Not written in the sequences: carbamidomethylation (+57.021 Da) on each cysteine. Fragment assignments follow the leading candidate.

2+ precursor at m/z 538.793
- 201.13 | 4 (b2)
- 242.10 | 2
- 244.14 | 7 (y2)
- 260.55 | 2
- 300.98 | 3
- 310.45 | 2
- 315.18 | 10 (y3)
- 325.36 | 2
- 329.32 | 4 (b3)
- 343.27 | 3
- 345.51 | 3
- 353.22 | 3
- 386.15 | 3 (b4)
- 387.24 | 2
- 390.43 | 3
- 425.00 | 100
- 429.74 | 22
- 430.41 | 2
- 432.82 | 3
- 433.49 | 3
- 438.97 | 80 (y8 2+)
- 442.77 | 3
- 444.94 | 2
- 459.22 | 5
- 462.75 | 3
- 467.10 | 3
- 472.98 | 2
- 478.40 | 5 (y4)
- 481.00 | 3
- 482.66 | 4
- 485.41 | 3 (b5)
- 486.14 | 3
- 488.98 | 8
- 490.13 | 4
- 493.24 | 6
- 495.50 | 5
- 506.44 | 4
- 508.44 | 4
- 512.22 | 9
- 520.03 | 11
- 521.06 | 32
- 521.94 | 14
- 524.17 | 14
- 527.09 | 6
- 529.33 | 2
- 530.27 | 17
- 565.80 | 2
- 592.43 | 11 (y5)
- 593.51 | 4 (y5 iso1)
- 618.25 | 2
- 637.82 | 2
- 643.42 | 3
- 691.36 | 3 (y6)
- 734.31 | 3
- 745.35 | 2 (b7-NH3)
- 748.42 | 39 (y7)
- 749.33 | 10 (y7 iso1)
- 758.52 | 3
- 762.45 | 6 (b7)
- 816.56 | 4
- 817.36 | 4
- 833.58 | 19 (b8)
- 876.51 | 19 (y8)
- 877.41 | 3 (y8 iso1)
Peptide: SLQGVNYAPK
Assignment confidence: very strong
Molecular formula: C48H77N13O15; Calculated mass: 1075.5662 Da; Intensity explained: 40%; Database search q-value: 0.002; Species: Trypanosoma brucei; Residues the ladder does not order: S1-L2, P9-K10

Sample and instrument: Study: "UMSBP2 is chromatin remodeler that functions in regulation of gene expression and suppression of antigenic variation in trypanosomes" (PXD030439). Organism of origin: Trypanosoma brucei. The study examines whether the Trypanosoma brucei zinc-finger protein UMSBP2 acts as a chromatin remodeler. Proteins binding UMSBP2 were captured from cell lysate on an affinity column carrying UMSBP2, eluted with high salt, separated by SDS-PAGE, and gel bands were identified by LC-MS/MS. The sample: material: cell lysate; treatment: affinity pull-down with TbUMSBP2 bait; extract: high-salt eluate, SDS-PAGE gel band, tryptic digest. Cleavage enzyme: trypsin. The spectra come from LTQ Orbitrap, and fragmentation was by CID. Fragments were measured at unit resolution, so match them within 0.5 m/z.